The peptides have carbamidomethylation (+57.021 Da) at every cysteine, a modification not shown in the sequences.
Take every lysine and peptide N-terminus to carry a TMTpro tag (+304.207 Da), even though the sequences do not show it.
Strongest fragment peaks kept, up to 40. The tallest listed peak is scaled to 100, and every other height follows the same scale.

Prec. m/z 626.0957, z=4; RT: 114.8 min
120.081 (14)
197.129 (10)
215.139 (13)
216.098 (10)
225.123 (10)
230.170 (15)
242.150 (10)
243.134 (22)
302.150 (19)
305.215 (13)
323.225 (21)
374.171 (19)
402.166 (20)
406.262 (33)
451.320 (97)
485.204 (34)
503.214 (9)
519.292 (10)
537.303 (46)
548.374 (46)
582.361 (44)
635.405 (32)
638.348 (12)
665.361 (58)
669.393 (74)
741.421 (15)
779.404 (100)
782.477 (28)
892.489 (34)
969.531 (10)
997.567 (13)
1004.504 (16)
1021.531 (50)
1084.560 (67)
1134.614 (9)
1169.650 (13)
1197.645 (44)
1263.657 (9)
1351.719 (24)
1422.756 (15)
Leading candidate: TMQNLEIELQSQLSMK (99%)
Modifications: only the fixed ones
Molecular formula: C95[13C]14H187N23[15N]4O34S2
Error: +0.4 ppm
Share of listed intensity explained: 61%
Bonds covered: 13 of 15
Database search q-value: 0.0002
Measured neutral mass: 2500.354 Da
Interpreted peaks: 779.404 b4; 451.320 y1; 669.393 y3; 665.361 b3; 1021.531 b6; 537.303 b2; 582.361 y2; 892.489 b5; 406.262 b1; 782.477 y4; 243.134 int. LE; 1004.504 b6-17; 215.139 int. LE-28; 997.567 y6; 305.215 cleaved tag; 216.098 int. QS; 519.292 b2-18; 225.123 int. LE-18; 242.150 int. LQ; 1263.657 b8; 1134.614 b7

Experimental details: Biological source: Mus musculus. Experimental condition: material: chondrocytes; extract: total protein (unenriched); fraction: 07. Digestion: trypsin. Data were collected on Orbitrap Fusion Lumos.